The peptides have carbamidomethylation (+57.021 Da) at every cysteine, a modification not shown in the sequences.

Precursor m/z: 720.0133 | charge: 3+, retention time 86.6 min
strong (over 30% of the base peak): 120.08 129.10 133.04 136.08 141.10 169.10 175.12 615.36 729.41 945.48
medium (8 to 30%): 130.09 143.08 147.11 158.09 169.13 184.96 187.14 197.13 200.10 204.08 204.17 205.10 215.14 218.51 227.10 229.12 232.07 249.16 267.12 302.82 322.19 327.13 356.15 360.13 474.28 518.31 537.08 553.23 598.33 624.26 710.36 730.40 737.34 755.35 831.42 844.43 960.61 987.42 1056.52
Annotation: [(120.08, "Imm-F"), (133.04, "Imm-C(cam)"), (141.10, "a2"), (158.09, "y1-NH3"), (169.10, "b2"), (169.13, "int PV-CO"), (175.12, "y1"), (187.14, "int TL-CO"), (197.13, "int PV"), (200.10, "int AQ"), (204.08, "int CA-CO"), (215.14, "int TL"), (227.10, "int PE"), (232.07, "int CA"), (322.19, "y2"), (356.15, "int PEE"), (360.13, "int CAQ"), (518.31, "y4"), (598.33, "y5-NH3"), (615.36, "y5"), (624.26, "b7-H2O"), (729.41, "y6"), (737.34, "b8-H2O"), (755.35, "b8"), (844.43, "y7"), (945.48, "y8")]
Match: APEEGGTLVCAQTDNPPVFR (fairly high, 90%)
Molecular formula: C92H144N26O32S; Precursor error: +0.9 ppm; Matched intensity: 64%; Backbone bonds with an ion: 9 of 19; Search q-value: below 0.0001; Source protein: Aspartokinase (lysC, B4EYR9); Residues: 289-308; Organism: Proteus mirabilis; Neutral mass: 2157.018 Da

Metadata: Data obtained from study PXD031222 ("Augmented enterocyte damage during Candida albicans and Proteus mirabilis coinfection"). The study covers Candida albicans and Proteus mirabilis HI4320. Experimental condition: strain: HI4320; medium: KBM cell culture medium; treatment: none (unconditioned medium); time: 5 h. Proteolytic enzyme: trypsin. The mass spectrometer was Q Exactive HF.